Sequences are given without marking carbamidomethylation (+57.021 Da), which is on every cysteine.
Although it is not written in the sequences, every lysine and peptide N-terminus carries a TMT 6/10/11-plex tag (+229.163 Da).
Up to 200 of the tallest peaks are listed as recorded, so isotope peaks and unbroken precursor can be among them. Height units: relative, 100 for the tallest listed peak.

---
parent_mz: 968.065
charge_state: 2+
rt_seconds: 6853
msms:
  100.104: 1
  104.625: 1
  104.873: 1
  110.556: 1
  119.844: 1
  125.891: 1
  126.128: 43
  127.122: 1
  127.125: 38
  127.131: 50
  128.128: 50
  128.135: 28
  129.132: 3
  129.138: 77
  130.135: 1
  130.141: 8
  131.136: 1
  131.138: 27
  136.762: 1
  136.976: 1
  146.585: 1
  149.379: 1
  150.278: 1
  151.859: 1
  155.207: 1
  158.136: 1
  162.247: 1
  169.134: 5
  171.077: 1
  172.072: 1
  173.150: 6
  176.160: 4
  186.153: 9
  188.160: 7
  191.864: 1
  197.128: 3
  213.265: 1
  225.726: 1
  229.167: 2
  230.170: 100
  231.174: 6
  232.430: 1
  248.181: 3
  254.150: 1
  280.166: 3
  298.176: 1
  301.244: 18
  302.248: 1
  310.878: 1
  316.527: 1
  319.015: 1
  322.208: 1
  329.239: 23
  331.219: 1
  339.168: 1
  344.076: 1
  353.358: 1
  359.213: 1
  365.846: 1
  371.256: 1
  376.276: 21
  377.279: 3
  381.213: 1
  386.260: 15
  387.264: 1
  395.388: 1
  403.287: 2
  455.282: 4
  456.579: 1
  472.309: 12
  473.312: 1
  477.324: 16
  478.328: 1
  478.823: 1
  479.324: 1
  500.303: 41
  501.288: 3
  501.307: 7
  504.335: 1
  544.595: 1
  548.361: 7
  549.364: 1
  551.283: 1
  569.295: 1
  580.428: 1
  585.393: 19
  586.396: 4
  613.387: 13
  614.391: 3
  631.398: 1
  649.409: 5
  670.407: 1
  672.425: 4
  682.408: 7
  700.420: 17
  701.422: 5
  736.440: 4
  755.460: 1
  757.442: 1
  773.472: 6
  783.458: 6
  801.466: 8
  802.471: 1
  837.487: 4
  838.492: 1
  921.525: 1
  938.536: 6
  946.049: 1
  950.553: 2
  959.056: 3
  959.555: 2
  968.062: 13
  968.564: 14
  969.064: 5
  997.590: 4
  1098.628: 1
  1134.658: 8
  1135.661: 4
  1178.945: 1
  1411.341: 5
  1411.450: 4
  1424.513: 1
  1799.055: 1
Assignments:
m/z 376.276: y1
m/z 477.324: y2
m/z 548.361: y3
m/z 649.409: y4
m/z 736.440: y5
m/z 837.487: y6
m/z 938.536: y7
m/z 1134.658: y9
m/z 329.239: b1
m/z 386.260: b2
m/z 500.303: b3
m/z 613.387: b4
m/z 700.420: b5
m/z 801.466: b6
m/z 997.590: b8
m/z 1098.628: b9
m/z 631.398: y4-H2O
m/z 682.408: b5-H2O
m/z 783.458: b6-H2O
m/z 301.244: a1
m/z 472.309: a3
m/z 585.393: a4
m/z 672.425: a5
m/z 773.472: a6
m/z 959.056: precursor-H2O++
m/z 968.062: precursor++
m/z 169.134: int PV-CO
m/z 172.072: int GN
m/z 197.128: int PV
m/z 280.166: int TPV-H2O
m/z 298.176: int TPV
m/z 230.170: intact tag
m/z 126.128: reporter
m/z 127.122: reporter
m/z 127.125: reporter
m/z 127.131: reporter
m/z 128.128: reporter
m/z 128.135: reporter
m/z 129.132: reporter
m/z 129.138: reporter
m/z 130.135: reporter
m/z 130.141: reporter
m/z 131.136: reporter
m/z 131.138: reporter
m/z 231.174: intact tag iso1
m/z 302.248: a1 iso1
m/z 377.279: y1 iso1
m/z 387.264: b2 iso1
m/z 473.312: a3 iso1
m/z 478.328: y2 iso1
m/z 501.307: b3 iso1
m/z 549.364: y3 iso1
m/z 586.396: a4 iso1
m/z 614.391: b4 iso1
m/z 701.422: b5 iso1
m/z 802.471: b6 iso1
m/z 838.492: y6 iso1
m/z 959.555: precursor-H2O++ iso1
m/z 968.564: precursor++ iso1
m/z 969.064: precursor++ iso2
m/z 1135.661: y9 iso1
Interpretation: VGNLSTPVTTSTATK (firm)
Modified residues: only the fixed ones | Molecular formula: C78[13C]8H149N19[15N]2O28 | Calculated mass: 1934.1090 Da | Explained intensity: 89% | Backbone bonds with an ion: 13 of 14 | Peptide ends: one end was not made by the enzyme

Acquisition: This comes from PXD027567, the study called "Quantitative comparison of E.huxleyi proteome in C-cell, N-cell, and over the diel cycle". Species sampled: Emiliania huxleyi. Enzyme: trypsin. The measurements used Q Exactive HF as the mass spectrometer and HCD for fragmentation.